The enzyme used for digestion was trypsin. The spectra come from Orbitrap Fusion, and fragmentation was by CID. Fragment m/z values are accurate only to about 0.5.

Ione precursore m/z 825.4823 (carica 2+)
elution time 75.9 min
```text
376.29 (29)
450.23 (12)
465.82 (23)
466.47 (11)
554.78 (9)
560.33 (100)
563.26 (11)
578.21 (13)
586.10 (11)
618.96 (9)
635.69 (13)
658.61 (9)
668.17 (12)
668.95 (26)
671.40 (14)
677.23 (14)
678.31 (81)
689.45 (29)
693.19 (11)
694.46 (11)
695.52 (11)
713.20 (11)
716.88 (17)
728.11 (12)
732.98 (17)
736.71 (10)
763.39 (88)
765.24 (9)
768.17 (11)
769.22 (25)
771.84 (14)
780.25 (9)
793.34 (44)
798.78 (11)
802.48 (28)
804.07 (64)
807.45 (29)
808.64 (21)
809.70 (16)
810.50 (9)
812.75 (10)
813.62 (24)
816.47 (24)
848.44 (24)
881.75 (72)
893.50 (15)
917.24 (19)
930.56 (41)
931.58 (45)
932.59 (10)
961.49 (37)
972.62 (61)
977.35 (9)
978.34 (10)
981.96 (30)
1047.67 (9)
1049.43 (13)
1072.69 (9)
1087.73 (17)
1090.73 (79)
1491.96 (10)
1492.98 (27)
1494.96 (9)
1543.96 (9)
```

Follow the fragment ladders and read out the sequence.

With m/z 825.4823 and charge 2+, the precursor has a neutral mass of 1648.950 Da.

y series, read from the C-terminus, starting from water plus a proton (19.018):
y1 376.29: +357.27 = K(+229.16)
y3 560.33: +184.04 = a gap that fits A + L/I, or P + S (order open)
y4 689.45: +129.12 = E
y5 802.48: +113.03 = L/I
y(n) 972.62: +170.14 = a gap that fits A + V, or G + L/I (order open)
y(n) 1087.73: +115.11 = D
MH+ exceeds the last y ion by 562.23, corresponding to a gap that fits F + W, or M(+15.99) + W, after taking off the terminal +229.16 (order open)

b ions: N-terminus first, starting mass one proton (1.007):
b2 450.23: +449.22 = a gap that fits G + Y, after taking off the terminal +229.16 (order open)
b3 563.26: +113.03 = L/I
b4 678.31: +115.05 = D
b(n) 848.44: +170.13 = a gap that fits A + V, or G + L/I (order open)
b(n) 961.49: +113.05 = L/I
b(n) 1090.73: +129.24 = E
End of the b ladder to MH+ - H2O: 541.22 = an unresolved gap

So far the sequence reads <449.22>LD<170.13>LE<184.04>K[TMT6plex], with masses in place of the unread parts. Leu and Ile weigh the same, so both are written L.

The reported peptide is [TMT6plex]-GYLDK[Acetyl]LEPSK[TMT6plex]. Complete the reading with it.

[TMT6plex]-GY accounts for the 449.22 gap (calc. 449.248).
K[Acetyl] accounts for the 170.13 gap (calc. 170.106).
PS accounts for the 184.04 gap (calc. 184.085).
Calculated mass 1648.944 Da; observed 1648.950 Da.

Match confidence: near certain, 99%
Fragment assignments: {"376.29": "y1", "560.33": "y3", "689.45": "y4", "802.48": "y5", "972.62": "y6", "1087.73": "y7", "450.23": "b2", "563.26": "b3", "678.31": "b4", "848.44": "b5", "961.49": "b6", "1090.73": "b7", "671.40": "y4-H2O", "816.47": "precursor-H2O++"}